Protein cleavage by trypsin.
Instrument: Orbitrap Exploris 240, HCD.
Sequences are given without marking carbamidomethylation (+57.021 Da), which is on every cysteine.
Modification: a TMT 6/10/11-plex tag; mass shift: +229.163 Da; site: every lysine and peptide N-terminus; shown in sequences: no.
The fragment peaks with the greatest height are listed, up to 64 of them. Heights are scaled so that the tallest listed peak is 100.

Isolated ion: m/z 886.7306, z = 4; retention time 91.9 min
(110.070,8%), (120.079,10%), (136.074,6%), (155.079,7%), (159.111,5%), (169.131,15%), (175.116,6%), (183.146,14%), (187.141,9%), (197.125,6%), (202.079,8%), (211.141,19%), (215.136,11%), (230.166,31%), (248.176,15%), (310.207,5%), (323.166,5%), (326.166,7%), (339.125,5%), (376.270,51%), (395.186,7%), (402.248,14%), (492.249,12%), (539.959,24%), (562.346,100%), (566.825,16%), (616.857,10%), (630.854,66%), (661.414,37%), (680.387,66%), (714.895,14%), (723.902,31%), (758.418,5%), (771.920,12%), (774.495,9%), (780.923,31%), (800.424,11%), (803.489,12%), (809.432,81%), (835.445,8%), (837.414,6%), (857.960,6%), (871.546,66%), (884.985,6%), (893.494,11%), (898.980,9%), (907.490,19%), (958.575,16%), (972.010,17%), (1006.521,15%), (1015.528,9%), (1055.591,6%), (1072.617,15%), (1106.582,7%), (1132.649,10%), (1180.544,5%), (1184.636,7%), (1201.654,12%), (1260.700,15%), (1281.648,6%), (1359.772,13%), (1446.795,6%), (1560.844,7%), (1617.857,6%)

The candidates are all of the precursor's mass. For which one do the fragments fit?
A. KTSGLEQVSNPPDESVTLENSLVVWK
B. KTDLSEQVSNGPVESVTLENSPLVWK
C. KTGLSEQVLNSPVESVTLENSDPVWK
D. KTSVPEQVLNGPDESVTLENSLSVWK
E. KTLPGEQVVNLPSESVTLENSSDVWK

Candidate B. Matches (b and y ions) = 3 for A, 26 for B, 3 for C, 3 for D and 3 for E.

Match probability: 99%
Peak identities: 155.079 int GP; 169.131 int PV-CO; 183.146 int PL-CO; 187.141 int TL-CO; 197.125 int PV; 202.079 int SN; 211.141 int PL; 215.136 int TL; 230.166 intact tag; 310.207 int PLV; 326.166 int PVE; 376.270 y1; 402.248 b3^2; 562.346 y2; 566.825 b6^2; 630.854 b7^2; 661.414 y3; 680.387 b8^2; 714.895 b9-H2O^2; 723.902 b9^2; 771.920 b10-H2O^2; 774.495 y4; 780.923 b10^2; 800.424 b11-H2O^2; 803.489 b3; 809.432 b11^2; 857.960 b12^2; 871.546 y5; 898.980 b13-NH3^2; 907.490 b13^2; 958.575 y6; 972.010 b14^2; 1006.521 b15-H2O^2; 1015.528 b15^2; 1055.591 y7-NH3; 1072.617 y7; 1106.582 b17-H2O^2; 1132.649 b6; 1184.636 y8-NH3; 1201.654 y8; 1260.700 b7; 1359.772 b8; 1446.795 b9; 1560.844 b10; 1617.857 b11